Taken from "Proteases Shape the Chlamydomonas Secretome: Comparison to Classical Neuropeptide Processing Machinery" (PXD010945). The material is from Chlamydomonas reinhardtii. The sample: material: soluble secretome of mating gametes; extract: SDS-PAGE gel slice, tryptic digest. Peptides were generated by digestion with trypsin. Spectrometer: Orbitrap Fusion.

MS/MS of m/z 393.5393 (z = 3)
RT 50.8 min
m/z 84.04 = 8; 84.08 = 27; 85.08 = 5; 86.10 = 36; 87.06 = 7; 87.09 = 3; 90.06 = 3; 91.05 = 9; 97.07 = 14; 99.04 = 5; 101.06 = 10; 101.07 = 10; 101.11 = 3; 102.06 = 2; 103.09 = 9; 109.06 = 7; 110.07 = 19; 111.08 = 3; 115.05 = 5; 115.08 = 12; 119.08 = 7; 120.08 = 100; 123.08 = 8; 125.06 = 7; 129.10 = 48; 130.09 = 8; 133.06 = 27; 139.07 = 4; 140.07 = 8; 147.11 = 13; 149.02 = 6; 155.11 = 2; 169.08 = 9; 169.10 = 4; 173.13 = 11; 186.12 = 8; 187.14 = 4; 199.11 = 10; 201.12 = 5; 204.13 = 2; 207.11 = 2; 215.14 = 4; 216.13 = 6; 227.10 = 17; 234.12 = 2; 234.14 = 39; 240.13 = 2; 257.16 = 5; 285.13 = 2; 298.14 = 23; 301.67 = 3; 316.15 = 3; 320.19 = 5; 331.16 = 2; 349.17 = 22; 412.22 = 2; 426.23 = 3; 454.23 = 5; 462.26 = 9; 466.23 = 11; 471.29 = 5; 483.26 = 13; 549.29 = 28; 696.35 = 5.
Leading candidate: GKPEAFSLDSK
Conf.: secure
Competing matches: none
Modified residues: none
Chemical formula: C52H83N13O18
Calculated mass: 1177.5979 Da
Precursor error: -1.6 ppm
Intensity explained: 67%
Bonds covered: 8 of 10
Protein: DUF924 domain-containing protein (CHLRE_07g329650v5, A0A2K3DJU8)
Location: 93-103
Species: Chlamydomonas reinhardtii
Residues whose order the peaks leave open: G1-K2, P3-E4
Ions assigned:
m/z 84.04 = 8 imm(E-H2O); 84.08 = 27 imm(K-NH3); 85.08 = 5 n/a; 86.10 = 36 imm(L/I); 87.06 = 7 n/a; 87.09 = 3 n/a; 90.06 = 3 n/a; 91.05 = 9 n/a; 97.07 = 14 n/a; 99.04 = 5 n/a; 101.06 = 10 n/a; 101.07 = 10 n/a; 101.11 = 3 imm(K); 102.06 = 2 imm(E); 103.09 = 9 n/a; 109.06 = 7 y2-NH3^2; 110.07 = 19 n/a; 111.08 = 3 n/a; 115.05 = 5 n/a; 115.08 = 12 n/a; 119.08 = 7 n/a; 120.08 = 100 imm(F); 123.08 = 8 n/a; 125.06 = 7 n/a; 129.10 = 48 y1-H2O; 130.09 = 8 y1-NH3; 133.06 = 27 n/a; 139.07 = 4 n/a; 140.07 = 8 n/a; 147.11 = 13 y1; 149.02 = 6 n/a; 155.11 = 2 n/a; 169.08 = 9 n/a; 169.10 = 4 b2-NH3; 173.13 = 11 int SL-CO; 186.12 = 8 b2; 187.14 = 4 n/a; 199.11 = 10 int PE-CO; 201.12 = 5 int SL; 204.13 = 2 n/a; 207.11 = 2 n/a; 215.14 = 4 n/a; 216.13 = 6 y2-H2O; 227.10 = 17 int PE; 234.12 = 2 n/a; 234.14 = 39 y2; 240.13 = 2 n/a; 257.16 = 5 n/a; 285.13 = 2 n/a; 298.14 = 23 int PEA; 301.67 = 3 n/a; 316.15 = 3 int SLD; 320.19 = 5 n/a; 331.16 = 2 y3-H2O; 349.17 = 22 y3; 412.22 = 2 b4; 426.23 = 3 int KPEA; 454.23 = 5 n/a; 462.26 = 9 y4; 466.23 = 11 b5-NH3; 471.29 = 5 n/a; 483.26 = 13 b5; 549.29 = 28 y5; 696.35 = 5 y6.